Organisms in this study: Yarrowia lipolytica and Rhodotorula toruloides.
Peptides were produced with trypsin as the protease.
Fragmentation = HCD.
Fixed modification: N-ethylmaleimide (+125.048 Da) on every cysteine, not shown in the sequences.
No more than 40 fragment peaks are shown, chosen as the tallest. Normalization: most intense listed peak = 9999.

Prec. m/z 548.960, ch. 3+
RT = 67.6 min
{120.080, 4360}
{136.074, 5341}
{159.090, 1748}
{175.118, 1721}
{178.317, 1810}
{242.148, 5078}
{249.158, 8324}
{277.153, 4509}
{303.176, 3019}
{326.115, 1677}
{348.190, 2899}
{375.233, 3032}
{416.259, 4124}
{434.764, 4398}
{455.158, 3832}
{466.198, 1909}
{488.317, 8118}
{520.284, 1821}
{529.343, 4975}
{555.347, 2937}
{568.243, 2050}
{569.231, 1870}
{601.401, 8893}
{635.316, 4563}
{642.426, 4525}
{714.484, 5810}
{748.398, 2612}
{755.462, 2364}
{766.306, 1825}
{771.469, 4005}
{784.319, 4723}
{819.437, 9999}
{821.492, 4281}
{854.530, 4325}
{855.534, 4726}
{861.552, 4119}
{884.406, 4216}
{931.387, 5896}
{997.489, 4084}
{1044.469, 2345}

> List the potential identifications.
THSENSQFLIISLR
Probability correct: 0.99

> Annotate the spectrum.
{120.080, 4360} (F immonium)
{136.074, 5341} (?)
{159.090, 1748} (?)
{175.118, 1721} (y1+)
{178.317, 1810} (?)
{242.148, 5078} (?)
{249.158, 8324} (?)
{277.153, 4509} (?)
{303.176, 3019} (?)
{326.115, 1677} (?)
{348.190, 2899} (?)
{375.233, 3032} (y3+)
{416.259, 4124} (?)
{434.764, 4398} (?)
{455.158, 3832} (?)
{466.198, 1909} (b8++)
{488.317, 8118} (y4+)
{520.284, 1821} (?)
{529.343, 4975} (?)
{555.347, 2937} (?)
{568.243, 2050} (?)
{569.231, 1870} (b5+)
{601.401, 8893} (y5+)
{635.316, 4563} (?)
{642.426, 4525} (?)
{714.484, 5810} (y6+)
{748.398, 2612} (?)
{755.462, 2364} (?)
{766.306, 1825} (b7-H2O+)
{771.469, 4005} (?)
{784.319, 4723} (b7+)
{819.437, 9999} (?)
{821.492, 4281} (?)
{854.530, 4325} (?)
{855.534, 4726} (?)
{861.552, 4119} (y7+)
{884.406, 4216} (?)
{931.387, 5896} (b8+)
{997.489, 4084} (?)
{1044.469, 2345} (b9+)
Probable co-eluting peptide: YLAISMLER, 2+, precursor 548.30. Ions: b2+ (277.153); b3+ (348.190); y5+ (635.316); y6+ (748.398); y7+ (819.437)